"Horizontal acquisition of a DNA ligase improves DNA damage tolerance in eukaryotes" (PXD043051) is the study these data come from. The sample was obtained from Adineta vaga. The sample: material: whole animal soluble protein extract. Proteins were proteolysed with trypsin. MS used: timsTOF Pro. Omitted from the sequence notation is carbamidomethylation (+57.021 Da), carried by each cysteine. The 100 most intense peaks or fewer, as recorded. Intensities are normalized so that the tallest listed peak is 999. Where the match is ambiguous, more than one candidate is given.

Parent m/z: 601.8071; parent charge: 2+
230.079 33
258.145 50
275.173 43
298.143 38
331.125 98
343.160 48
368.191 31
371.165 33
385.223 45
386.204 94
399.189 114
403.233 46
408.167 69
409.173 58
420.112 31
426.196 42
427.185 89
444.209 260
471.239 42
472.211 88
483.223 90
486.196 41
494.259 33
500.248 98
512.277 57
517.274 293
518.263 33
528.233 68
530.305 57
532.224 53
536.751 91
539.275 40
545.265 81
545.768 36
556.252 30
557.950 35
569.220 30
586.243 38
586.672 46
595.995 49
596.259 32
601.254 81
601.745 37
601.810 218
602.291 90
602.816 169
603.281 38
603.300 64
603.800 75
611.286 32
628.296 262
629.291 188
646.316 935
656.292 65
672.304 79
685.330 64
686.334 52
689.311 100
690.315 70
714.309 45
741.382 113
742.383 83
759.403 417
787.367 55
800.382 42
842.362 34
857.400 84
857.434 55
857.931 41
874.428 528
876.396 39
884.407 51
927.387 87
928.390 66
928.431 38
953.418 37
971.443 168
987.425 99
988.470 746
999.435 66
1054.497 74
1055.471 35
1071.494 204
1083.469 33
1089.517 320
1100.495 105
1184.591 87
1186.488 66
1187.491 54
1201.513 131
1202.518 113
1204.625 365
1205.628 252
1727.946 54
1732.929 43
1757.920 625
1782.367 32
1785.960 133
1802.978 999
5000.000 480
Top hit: LTNDIENQQK 99%
Modifications: none | Elemental formula: C49H83N15O20 | Error: +4.8 ppm | Protein match: Splicing factor 3A subunit 1 (XAT740_LOCUS10046, A0A814CBD0) | Location: 231-240 | Neutral mass: 1201.600 Da
Assigned peaks: 230.079 is internal ND; 258.145 is y2-NH3; 275.173 is y2; 331.125 is internal TND; 343.160 is internal NDI; 385.223 is y3-H2O; 386.204 is y3-NH3; 403.233 is y3; 426.196 is b4-H2O; 427.185 is b4-NH3; 444.209 is b4; 500.248 is y4-NH3; 517.274 is y4; 536.751 is y9-NH3++; 539.275 is b5-H2O; 545.265 is y9++; 545.768 is y9++ M+1; 628.296 is y5-H2O; 629.291 is y5-NH3; 646.316 is y5; 741.382 is y6-H2O; 742.383 is y6-H2O M+1; 759.403 is y6; 800.382 is b7; 857.400 is y7-NH3; 874.428 is y7; 928.431 is b8; 971.443 is y8-NH3; 988.470 is y8; 1071.494 is y9-H2O; 1089.517 is y9